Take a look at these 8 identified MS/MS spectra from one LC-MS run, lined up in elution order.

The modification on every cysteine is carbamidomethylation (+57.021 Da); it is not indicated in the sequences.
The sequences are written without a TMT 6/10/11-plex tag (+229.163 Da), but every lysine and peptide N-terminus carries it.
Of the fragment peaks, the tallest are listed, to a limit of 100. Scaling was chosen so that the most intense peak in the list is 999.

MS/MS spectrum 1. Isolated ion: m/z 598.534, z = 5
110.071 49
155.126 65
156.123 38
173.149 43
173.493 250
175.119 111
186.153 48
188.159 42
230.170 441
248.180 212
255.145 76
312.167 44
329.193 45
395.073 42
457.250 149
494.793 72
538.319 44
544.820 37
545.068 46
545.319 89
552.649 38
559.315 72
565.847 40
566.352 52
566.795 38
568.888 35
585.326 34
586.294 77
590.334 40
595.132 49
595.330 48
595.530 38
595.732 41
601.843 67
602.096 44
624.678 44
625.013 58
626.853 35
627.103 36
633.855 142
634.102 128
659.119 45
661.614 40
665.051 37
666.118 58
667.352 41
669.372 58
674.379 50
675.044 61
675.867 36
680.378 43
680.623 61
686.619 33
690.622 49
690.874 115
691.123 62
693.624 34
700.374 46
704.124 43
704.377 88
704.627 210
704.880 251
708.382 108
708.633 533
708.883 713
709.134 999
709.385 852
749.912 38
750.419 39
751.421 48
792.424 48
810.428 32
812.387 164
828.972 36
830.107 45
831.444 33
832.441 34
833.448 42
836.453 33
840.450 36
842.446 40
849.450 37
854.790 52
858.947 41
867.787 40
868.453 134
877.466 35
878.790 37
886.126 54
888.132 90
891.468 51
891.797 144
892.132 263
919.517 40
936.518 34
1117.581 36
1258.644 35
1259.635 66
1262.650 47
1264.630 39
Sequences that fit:
  SANKEESEKEKPEEQGPR | highly likely
Chemical formula: C116[13C]16H218N30[15N]4O43
Explained intensity: 17%
Observed mass: 2987.634 Da
Annotated peaks:
175.119 → y1
329.193 → y3
457.250 → y4
586.294 → y5
812.387 → y7
585.326 → y8 2+
552.649 → y10 3+
936.518 → y12 2+
624.678 → y12 3+
494.793 → b5 2+
559.315 → b6 2+
667.352 → b8 2+
255.145 → y2-NH3
312.167 → y3-NH3
595.132 → prec-NH3 5+
230.170 → intact tag
595.330 → prec-NH3 5+ isotope
595.530 → prec-NH3 5+ 2nd isotope
595.732 → prec-NH3 5+ 3rd isotope
625.013 → y12 3+ isotope

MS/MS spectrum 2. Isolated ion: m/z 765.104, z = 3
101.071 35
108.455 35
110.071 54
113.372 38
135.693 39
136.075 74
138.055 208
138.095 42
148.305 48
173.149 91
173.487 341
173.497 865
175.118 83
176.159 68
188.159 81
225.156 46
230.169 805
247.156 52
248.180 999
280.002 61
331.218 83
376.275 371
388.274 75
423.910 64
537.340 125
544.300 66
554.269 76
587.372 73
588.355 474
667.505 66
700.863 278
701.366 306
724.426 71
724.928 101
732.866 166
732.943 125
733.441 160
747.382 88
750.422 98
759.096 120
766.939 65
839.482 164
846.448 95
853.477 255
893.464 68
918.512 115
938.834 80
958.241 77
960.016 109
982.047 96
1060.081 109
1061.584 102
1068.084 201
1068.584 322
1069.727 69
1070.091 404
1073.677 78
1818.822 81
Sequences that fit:
  TQNSSVSTSVQKPDK | highly likely
Chemical formula: C89[13C]12H172N23[15N]3O33
Explained intensity: 29%
Observed mass: 2292.290 Da
Annotated peaks:
376.275 → y1
588.355 → y3
1073.677 → y5
537.340 → y5 2+
724.426 → y9 2+
982.047 → y14 2+
331.218 → b1
747.382 → b5
846.448 → b6
853.477 → b12 2+
759.096 → prec-H2O 3+
101.071 → imm Q
230.169 → intact tag
724.928 → y9 2+ isotope

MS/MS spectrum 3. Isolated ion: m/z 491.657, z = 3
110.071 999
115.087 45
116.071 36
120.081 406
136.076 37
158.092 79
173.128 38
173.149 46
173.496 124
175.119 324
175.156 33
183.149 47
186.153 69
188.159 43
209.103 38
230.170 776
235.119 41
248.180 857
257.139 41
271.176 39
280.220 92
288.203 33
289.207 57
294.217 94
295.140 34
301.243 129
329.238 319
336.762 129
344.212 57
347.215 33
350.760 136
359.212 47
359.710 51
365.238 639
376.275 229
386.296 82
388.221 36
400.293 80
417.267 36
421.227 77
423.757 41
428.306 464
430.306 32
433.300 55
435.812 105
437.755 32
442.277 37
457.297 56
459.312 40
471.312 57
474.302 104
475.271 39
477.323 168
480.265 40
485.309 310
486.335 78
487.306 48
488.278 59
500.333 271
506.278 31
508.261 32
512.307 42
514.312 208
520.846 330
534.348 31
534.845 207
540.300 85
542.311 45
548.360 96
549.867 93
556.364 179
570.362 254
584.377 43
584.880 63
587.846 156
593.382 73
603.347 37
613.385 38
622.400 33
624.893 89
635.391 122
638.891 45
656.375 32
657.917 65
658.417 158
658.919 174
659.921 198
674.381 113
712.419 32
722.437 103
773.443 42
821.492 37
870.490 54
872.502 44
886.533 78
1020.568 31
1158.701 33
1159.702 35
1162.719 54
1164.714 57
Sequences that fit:
  KLVAEVSLR | almost certain
Chemical formula: C61[13C]8H123N15[15N]2O17
Explained intensity: 21%
Source protein: Protein-glutamine gamma-glutamyltransferase 2 (TGM2, A0A0B8RZZ6)
Location: 602-610
Observed mass: 1471.949 Da
Annotated peaks:
175.119 → y1
288.203 → y2
474.302 → y4
603.347 → y5
674.381 → y6
773.443 → y7
886.533 → y8
294.217 → b1 2+
350.760 → b2 2+
400.293 → b3 2+
435.812 → b4 2+
500.333 → b5 2+
549.867 → b6 2+
593.382 → b7 2+
158.092 → y1-NH3
271.176 → y2-NH3
656.375 → y6-H2O
584.377 → b7-H2O 2+
230.170 → intact tag

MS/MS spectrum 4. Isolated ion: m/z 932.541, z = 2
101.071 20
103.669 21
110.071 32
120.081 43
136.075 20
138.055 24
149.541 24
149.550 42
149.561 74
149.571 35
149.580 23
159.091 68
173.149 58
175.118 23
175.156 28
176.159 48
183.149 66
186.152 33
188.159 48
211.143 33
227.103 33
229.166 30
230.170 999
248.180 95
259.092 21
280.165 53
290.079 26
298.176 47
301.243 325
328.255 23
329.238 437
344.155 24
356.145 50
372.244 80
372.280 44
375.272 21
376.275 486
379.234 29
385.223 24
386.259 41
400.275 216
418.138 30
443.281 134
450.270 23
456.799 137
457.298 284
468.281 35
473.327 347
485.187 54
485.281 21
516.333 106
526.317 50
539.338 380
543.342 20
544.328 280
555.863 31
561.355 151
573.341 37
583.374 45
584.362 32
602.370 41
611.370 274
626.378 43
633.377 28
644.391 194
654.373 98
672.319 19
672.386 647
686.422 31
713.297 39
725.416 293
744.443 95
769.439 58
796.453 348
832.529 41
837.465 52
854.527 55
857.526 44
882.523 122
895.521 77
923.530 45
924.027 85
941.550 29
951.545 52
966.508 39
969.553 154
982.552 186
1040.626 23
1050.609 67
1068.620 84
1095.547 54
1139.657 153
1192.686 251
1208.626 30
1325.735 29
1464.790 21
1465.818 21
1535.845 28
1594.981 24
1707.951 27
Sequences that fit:
  VAGSQPISVAWYK | almost certain
Chemical formula: C82[13C]8H140N18[15N]2O22
Explained intensity: 70%
Observed mass: 1863.067 Da
Annotated peaks:
376.275 → y1
539.338 → y2
725.416 → y3
796.453 → y4
895.521 → y5
982.552 → y6
1192.686 → y8
1464.790 → y11
1535.845 → y12
329.238 → b1
400.275 → b2
457.298 → b3
544.328 → b4
672.386 → b5
769.439 → b6
882.523 → b7
969.553 → b8
1068.620 → b9
1139.657 → b10
1325.735 → b11
526.317 → b4-H2O
654.373 → b5-H2O
951.545 → b8-H2O
1050.609 → b9-H2O
301.243 → a1
372.280 → a2
516.333 → a4
644.391 → a5
854.527 → a7
1040.626 → a9
923.530 → prec-H2O 2+
924.027 → prec-NH3 2+
183.149 → int PI-CO
211.143 → int PI
280.165 → int PIS-H2O
298.176 → int PIS
344.155 → int AGSQ
468.281 → int PISVA
101.071 → imm Q
136.075 → imm Y
159.091 → imm W
230.170 → intact tag
Probably mixed in: AAAPAPEEELDECEQALAAEPK, 3+, precursor 933.14. Ions: b2 372.244, b3 443.281, y2 473.327, y3 602.370, b5 611.370, y5 744.443, b7 837.465, y6 857.526, b8 966.508, b9 1095.547, b10 1208.626

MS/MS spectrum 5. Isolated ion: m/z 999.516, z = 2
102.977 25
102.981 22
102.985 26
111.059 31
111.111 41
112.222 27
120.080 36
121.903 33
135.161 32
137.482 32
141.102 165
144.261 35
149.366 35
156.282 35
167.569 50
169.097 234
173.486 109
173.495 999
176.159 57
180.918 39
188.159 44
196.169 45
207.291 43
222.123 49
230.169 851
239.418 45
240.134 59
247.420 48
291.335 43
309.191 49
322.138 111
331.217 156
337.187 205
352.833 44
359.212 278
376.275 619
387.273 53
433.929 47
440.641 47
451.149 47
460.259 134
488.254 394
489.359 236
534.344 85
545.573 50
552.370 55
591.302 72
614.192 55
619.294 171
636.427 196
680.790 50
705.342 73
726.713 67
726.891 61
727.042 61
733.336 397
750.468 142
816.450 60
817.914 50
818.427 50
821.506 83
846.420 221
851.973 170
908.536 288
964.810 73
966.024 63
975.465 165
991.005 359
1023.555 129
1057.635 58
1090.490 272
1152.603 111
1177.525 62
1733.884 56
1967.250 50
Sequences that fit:
  EEMNLEDSANFIK | almost certain
Chemical formula: C81[13C]8H142N18[15N]2O29S
Explained intensity: 57%
Observed mass: 1997.017 Da
Annotated peaks:
376.275 → y1
489.359 → y2
636.427 → y3
750.468 → y4
821.506 → y5
908.536 → y6
1023.555 → y7
1152.603 → y8
359.212 → b1
488.254 → b2
619.294 → b3
733.336 → b4
846.420 → b5
975.465 → b6
1090.490 → b7
1177.525 → b8
331.217 → a1
460.259 → a2
591.302 → a3
705.342 → a4
818.427 → a5
991.005 → prec-NH3 2+
120.080 → imm F
230.169 → intact tag

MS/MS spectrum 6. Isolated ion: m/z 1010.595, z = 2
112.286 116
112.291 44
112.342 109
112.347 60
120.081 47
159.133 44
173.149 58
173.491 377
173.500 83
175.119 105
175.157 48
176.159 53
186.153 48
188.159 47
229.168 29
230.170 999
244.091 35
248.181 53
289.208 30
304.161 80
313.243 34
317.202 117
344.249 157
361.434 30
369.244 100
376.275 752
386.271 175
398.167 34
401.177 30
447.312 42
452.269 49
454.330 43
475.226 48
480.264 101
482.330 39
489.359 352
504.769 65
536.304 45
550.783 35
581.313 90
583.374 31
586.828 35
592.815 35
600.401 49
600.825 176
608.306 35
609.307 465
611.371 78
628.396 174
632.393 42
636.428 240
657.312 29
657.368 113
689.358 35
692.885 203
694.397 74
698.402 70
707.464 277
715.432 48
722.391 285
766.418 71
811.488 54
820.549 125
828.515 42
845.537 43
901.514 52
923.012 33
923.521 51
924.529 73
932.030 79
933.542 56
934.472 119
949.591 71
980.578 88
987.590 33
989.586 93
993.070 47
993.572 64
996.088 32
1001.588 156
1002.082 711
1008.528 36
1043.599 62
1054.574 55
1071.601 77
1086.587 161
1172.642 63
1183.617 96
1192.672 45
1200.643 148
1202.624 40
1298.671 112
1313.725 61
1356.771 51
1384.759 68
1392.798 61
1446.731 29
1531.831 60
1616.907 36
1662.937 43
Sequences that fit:
  RIESLNEEIAFLK | almost certain
Chemical formula: C86[13C]8H156N20[15N]2O26
Explained intensity: 56%
Observed mass: 2019.175 Da
Annotated peaks:
376.275 → y1
489.359 → y2
636.428 → y3
707.464 → y4
820.549 → y5
949.591 → y6
1192.672 → y8
1392.798 → y10
386.271 → b1
628.396 → b3
715.432 → b4
828.515 → b5
1071.601 → b7
536.304 → b7 2+
1200.643 → b8
600.825 → b8 2+
1313.725 → b9
657.368 → b9 2+
1384.759 → b10
692.885 → b10 2+
1531.831 → b11
766.418 → b11 2+
1616.907 → y12-H2O
482.330 → b2-NH3
611.371 → b3-NH3
698.402 → b4-NH3
811.488 → b5-NH3
1054.574 → b7-NH3
1183.617 → b8-NH3
600.401 → a3
1043.599 → a7
1172.642 → a8
1356.771 → a10
1001.588 → prec-H2O 2+
1002.082 → prec-NH3 2+
244.091 → int NE
120.081 → imm F
230.170 → intact tag

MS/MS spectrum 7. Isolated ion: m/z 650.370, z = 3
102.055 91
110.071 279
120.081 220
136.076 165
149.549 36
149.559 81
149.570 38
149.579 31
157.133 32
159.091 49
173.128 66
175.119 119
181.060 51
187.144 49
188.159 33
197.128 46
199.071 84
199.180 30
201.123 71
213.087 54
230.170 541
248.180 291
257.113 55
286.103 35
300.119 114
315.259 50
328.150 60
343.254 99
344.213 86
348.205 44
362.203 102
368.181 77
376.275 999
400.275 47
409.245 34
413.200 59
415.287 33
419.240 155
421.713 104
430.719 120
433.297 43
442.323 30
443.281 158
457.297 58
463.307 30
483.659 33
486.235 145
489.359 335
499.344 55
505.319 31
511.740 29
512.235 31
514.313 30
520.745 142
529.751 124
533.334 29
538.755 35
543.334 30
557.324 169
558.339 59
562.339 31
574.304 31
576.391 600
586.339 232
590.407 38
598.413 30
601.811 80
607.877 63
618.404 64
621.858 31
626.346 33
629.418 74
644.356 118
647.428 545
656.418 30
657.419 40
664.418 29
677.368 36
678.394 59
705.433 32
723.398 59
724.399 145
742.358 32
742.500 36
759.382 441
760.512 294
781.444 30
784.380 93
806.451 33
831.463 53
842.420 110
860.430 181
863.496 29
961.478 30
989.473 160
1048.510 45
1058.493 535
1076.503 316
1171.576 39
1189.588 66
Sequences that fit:
  NVNSDTESILASLK | almost certain
Chemical formula: C78[13C]8H147N19[15N]2O29
Explained intensity: 55%
Observed mass: 1948.088 Da
Annotated peaks:
376.275 → y1
489.359 → y2
576.391 → y3
647.428 → y4
760.512 → y5
344.213 → b1
443.281 → b2
557.324 → b3
644.356 → b4
759.382 → b5
860.430 → b6
989.473 → b7
1076.503 → b8
1189.588 → b9
629.418 → y4-H2O
742.500 → y5-H2O
626.346 → b4-H2O
742.358 → b5-NH3
842.420 → b6-H2O
1058.493 → b8-H2O
1171.576 → b9-H2O
415.287 → a2
961.478 → a7
1048.510 → a8
173.128 → int SI-CO
201.123 → int SI
102.055 → imm E
230.170 → intact tag

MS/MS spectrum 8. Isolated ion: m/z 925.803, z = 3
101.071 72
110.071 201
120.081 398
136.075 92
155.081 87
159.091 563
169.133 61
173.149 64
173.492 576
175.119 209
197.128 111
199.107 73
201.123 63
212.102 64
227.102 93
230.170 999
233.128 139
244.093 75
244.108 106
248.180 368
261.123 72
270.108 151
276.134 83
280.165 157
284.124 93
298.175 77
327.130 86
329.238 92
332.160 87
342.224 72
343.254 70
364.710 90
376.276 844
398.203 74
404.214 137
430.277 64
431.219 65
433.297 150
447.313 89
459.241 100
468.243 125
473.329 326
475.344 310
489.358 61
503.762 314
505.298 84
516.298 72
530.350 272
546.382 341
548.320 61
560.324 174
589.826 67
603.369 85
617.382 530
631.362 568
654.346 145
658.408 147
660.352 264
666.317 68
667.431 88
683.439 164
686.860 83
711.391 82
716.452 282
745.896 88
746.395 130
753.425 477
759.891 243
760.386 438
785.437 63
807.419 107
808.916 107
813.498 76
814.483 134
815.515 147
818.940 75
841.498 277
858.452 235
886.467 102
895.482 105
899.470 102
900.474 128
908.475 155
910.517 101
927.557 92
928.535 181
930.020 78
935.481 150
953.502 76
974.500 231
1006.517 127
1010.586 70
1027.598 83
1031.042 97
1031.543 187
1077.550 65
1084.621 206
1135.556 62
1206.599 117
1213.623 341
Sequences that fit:
  AAGSSGFQAAEIGWPYAEPPEALAR | almost certain
Chemical formula: C123[13C]4H188N31[15N]O38
Explained intensity: 25%
Observed mass: 2774.387 Da
Annotated peaks:
175.119 → y1
430.277 → y4
280.165 → y5 2+
753.425 → y7
953.502 → y9
1213.623 → y11
516.298 → b4
660.352 → b6
807.419 → b7
935.481 → b8
1006.517 → b9
1077.550 → b10
1206.599 → b11
101.071 → imm Q
120.081 → imm F
136.075 → imm Y
159.091 → imm W
230.170 → intact tag
Probably mixed in: VSGSAPISVGWFQDGNEVVSGPK, 3+, precursor 925.83. Ions: y1 376.276, y2 473.329, y3 530.350, b4 560.324, y4 617.382, b5 631.362, y5 716.452, y6 815.515, b7 841.498, b8 928.535, b9 1027.598, b10 1084.621

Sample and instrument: The sample originates from Sus scrofa domesticus. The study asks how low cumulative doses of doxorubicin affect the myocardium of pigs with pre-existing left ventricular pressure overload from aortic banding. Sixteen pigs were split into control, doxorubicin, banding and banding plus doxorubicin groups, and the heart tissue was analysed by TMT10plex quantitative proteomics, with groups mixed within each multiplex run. The sample: strain: Large White; material: myocardial tissue. enzyme=trypsin. MS/MS on Orbitrap Fusion, fragmentation by HCD.